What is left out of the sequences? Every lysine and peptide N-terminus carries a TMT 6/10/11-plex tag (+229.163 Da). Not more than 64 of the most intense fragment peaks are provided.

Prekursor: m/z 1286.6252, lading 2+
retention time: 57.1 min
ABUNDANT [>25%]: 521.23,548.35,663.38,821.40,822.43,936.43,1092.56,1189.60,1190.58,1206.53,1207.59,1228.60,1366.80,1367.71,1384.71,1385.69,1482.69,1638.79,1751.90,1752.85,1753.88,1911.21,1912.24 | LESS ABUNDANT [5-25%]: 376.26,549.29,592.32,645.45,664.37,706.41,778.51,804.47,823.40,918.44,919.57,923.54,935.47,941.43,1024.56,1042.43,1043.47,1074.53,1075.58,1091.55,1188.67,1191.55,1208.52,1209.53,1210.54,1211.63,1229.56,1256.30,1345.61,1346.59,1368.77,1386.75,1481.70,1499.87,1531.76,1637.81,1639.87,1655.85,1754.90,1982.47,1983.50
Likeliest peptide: unassigned
Measured neutral mass: 2571.236 Da

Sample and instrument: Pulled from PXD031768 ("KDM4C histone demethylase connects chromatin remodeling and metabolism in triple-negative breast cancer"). Material from Homo sapiens was analysed. The protein sample was treated with trypsin for digestion. The fragmentation method was CID, and the measurements were made on LTQ Orbitrap Velos. The fragment scans are low resolution (about ±0.5 m/z).